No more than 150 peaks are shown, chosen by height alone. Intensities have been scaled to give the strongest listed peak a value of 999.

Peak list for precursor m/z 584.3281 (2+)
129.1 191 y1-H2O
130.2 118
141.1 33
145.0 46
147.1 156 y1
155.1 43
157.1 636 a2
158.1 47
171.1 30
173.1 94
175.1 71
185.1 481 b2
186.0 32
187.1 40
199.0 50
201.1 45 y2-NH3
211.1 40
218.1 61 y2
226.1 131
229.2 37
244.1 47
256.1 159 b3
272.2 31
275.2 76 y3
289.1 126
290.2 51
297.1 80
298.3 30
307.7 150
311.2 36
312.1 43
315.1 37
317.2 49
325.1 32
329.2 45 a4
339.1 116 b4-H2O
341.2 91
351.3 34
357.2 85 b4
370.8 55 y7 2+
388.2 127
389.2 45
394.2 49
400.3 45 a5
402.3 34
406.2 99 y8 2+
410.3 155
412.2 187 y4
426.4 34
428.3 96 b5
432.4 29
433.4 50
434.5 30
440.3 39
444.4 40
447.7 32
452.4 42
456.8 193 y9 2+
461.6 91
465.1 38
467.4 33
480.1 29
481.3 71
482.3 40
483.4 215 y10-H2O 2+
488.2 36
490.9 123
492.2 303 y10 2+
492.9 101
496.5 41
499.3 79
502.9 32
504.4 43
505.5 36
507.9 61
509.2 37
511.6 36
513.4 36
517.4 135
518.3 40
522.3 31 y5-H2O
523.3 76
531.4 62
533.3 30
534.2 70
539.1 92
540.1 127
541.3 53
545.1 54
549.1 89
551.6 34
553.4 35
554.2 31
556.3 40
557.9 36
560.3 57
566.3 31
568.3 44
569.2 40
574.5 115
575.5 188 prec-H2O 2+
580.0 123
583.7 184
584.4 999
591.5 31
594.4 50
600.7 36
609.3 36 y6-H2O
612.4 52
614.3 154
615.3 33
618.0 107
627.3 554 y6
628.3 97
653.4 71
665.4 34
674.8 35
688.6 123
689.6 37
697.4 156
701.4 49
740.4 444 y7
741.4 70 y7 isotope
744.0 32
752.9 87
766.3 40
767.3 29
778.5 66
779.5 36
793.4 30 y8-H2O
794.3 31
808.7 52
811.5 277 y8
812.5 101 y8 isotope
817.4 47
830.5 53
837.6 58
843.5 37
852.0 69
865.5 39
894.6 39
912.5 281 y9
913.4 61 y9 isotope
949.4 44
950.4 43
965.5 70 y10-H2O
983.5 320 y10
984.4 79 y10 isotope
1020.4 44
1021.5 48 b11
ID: AIATAISQHGAK (confidence 99%)
Modified residues: none
Calculated monoisotopic mass: 1166.6408 Da
Error: +0.7 ppm
Explained intensity: 43%
Protein: Uncharacterized protein (HKX05_05235, A0A7Y7QYL0)
Protein positions: 65-76
Measured neutral mass: 1166.642 Da
Order taken from the database: A1-I2, S7-Q8

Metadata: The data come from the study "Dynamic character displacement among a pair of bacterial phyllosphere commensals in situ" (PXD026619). Species listed for the study: Rhizobium sp. Leaf68 and Sphingomonas sp. Leaf257. Digestion was done with trypsin. Run on Orbitrap Fusion, fragmented with HCD. Low-resolution MS/MS; allow 0.5 m/z on fragment masses.